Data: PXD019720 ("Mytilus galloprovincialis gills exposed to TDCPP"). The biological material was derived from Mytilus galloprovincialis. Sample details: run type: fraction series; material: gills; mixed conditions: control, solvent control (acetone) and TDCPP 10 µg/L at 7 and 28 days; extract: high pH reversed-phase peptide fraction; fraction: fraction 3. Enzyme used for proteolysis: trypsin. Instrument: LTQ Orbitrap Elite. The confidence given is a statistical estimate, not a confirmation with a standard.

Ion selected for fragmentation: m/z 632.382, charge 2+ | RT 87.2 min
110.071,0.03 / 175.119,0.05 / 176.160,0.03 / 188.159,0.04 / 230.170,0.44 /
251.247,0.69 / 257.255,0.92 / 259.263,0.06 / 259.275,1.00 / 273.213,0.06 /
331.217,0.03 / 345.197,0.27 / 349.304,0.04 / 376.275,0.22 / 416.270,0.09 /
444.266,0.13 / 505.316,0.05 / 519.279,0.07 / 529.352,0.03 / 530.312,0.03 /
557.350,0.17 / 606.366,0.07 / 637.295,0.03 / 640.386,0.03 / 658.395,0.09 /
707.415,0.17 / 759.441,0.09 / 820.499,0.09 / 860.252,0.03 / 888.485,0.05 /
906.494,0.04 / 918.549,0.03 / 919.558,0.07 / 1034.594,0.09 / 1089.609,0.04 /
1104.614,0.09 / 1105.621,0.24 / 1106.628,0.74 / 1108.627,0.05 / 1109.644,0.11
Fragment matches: y1 +K[+229.1629] at 376.275, y2 +E at 505.316, y3 +T at 606.366, y4 +T at 707.415, y5 +L at 820.499, y6 +V at 919.558, b1 +[+229.1629]-D at 345.197, b2 +V at 444.266, b3 +L at 557.350, b4 +T at 658.395, b5 +T at 759.441, b6 +E at 888.485, b4-H2O at 640.386, a2 at 416.270, a3 at 529.352, cleaved tag at 230.170
Peptide: [+229.1629]-DVLTTEK[+229.1629]
Est. probability: 0.99
Competing matches: none in contention
PTMs: a TMT 6/10/11-plex tag on the N-terminus and a TMT 6/10/11-plex tag on K7
Elemental formula: C50[13C]8H100N10[15N]2O18
Share of listed intensity explained: 31%
Bonds covered: 6 of 6
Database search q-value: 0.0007
Precursor neutral mass: 1262.749 Da
Residues whose order the peaks leave open: none